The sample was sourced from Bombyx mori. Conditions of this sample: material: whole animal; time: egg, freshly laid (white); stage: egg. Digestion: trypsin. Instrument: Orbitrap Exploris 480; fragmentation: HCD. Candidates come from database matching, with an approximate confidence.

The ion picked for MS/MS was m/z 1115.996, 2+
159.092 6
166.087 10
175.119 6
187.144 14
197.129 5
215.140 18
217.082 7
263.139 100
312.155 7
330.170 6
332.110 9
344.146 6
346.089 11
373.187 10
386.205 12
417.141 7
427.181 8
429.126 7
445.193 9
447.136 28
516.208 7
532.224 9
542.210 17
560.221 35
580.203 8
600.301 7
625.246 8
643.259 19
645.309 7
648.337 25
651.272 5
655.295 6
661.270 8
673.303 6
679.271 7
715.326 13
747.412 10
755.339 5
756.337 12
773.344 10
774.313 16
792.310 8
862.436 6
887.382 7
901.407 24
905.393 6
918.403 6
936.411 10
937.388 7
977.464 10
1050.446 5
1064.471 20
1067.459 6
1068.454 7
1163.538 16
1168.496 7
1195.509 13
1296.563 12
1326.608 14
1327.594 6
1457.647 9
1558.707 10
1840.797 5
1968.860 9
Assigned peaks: y1 (166.09) | y2 (263.14) | y5 (648.34) | y6 (747.41) | y7 (862.44) | y8 (977.46) | y9 (1163.54) | y10 (1326.61) | y11 (1457.65) | y12 (1558.71) | b2 (215.14) | b3 (330.17) | b4 (445.19) | b5 (560.22) | b6 (673.30) | b8 (905.39) | b9 (1068.45) | b15 (1840.80) | b16 (1968.86) | y3-18 (373.19) | b2-18 (197.13) | b3-18 (312.16) | b4-18 (427.18) | b5-18 (542.21) | b6-18 (655.30) | b7-18 (756.34) | b8-18 (887.38) | b9-18 (1050.45) | a2 (187.14) | a5 (532.22) | a6 (645.31) | int. TD (217.08) | int. TDD (332.11) | int. DDL (344.15) | int. DDD (346.09) | int. KEQ (386.21) | int. WDD (417.14) | int. TDDD (447.14) | int. WDDV (516.21) | int. YWDD (580.20) | immonium W (159.09)
Best candidate: ITDDDLTMYWDDVKEQPF
Certainty: very high
Modified residues: none
Molecular formula: C100H143N21O35S
Calculated monoisotopic mass: 2229.9776 Da
Precursor neutral mass: 2229.977 Da
Residues the ladder does not order: I1-T2, K14-E15